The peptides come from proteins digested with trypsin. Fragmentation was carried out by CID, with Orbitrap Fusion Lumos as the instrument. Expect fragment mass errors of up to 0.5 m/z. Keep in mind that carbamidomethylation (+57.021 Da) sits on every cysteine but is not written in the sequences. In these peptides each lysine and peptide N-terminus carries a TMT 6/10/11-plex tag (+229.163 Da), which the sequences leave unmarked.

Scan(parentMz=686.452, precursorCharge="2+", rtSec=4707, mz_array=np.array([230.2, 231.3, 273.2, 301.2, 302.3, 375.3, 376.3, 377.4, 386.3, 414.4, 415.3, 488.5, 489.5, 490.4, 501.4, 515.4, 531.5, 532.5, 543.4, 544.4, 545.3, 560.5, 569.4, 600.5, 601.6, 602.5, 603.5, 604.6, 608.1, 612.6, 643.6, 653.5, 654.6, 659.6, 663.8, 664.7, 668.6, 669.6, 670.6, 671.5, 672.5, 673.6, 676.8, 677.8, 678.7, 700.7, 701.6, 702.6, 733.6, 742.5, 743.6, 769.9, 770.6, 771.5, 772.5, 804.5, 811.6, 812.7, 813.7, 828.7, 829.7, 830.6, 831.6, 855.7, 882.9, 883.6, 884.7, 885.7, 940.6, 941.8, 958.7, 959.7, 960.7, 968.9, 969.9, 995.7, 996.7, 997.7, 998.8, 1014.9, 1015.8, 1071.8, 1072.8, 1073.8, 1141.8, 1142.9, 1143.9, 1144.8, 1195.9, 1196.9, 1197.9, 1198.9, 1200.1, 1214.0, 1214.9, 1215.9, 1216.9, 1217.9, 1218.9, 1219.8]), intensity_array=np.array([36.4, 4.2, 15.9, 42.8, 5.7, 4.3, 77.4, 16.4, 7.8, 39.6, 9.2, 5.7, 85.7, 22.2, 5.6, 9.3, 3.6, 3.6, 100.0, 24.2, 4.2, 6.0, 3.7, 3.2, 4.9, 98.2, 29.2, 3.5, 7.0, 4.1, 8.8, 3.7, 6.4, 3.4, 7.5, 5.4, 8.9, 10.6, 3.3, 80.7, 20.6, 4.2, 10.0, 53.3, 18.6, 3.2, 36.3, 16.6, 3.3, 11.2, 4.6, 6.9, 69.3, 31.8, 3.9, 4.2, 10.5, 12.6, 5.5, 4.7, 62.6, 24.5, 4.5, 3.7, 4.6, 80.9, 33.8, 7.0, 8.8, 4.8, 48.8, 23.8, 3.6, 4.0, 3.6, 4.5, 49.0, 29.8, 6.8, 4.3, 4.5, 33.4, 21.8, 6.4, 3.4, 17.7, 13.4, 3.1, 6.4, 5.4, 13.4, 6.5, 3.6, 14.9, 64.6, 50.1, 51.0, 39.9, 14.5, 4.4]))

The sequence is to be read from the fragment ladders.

Precursor: m/z 686.452; charge: 2+; neutral mass: 1370.889 Da.

y ions: C-terminus first, starting mass water plus a proton (19.018):
y1 376.3: +357.3 = K(+229.16)
y2 489.5: +113.2 = L/I
y3 602.5: +113.0 = L/I
y4 701.6: +99.1 = V
y5 829.7: +128.1 = Q
y6 958.7: +129.0 = E
y7 1071.8: +113.1 = L/I
Last y -> MH+ (whole peptide): 300.1 = A with the terminal +229.16

Beginning at a proton (1.007), read the b ions from the N-terminus:
b1 301.2: +300.2 = A with the terminal +229.16
b2 414.4: +113.2 = L/I
b3 543.4: +129.0 = E
b4 671.5: +128.1 = Q
b5 770.6: +99.1 = V
b6 883.6: +113.0 = L/I
b7 996.7: +113.1 = L/I
MH+ - H2O - last b ion: 357.2 = K(+229.16)

It matches ALEQVLLK, which is 1370.890 Da by calculation. The steps do not tell L from I, so the letters chosen there are not shown by the ladders.

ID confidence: almost certain, 99%
Peak annotations:
273.2 → a1
301.2 → b1
376.3 → y1
377.4 → y1 isotope
386.3 → a2
414.4 → b2
415.3 → b2 isotope
489.5 → y2
490.4 → y2 isotope
515.4 → a3
543.4 → b3
544.4 → b3 isotope
602.5 → y3
603.5 → y3 isotope
653.5 → b4-H2O
671.5 → b4
672.5 → b4 isotope
677.8 → prec-H2O++
701.6 → y4
702.6 → y4 isotope
770.6 → b5
771.5 → b5 isotope
811.6 → y5-H2O
812.7 → y5-NH3
813.7 → y5-NH3 isotope
829.7 → y5
830.6 → y5 isotope
855.7 → a6
883.6 → b6
884.7 → b6 isotope
958.7 → y6
959.7 → y6 isotope
996.7 → b7
997.7 → b7 isotope
1071.8 → y7
1072.8 → y7 isotope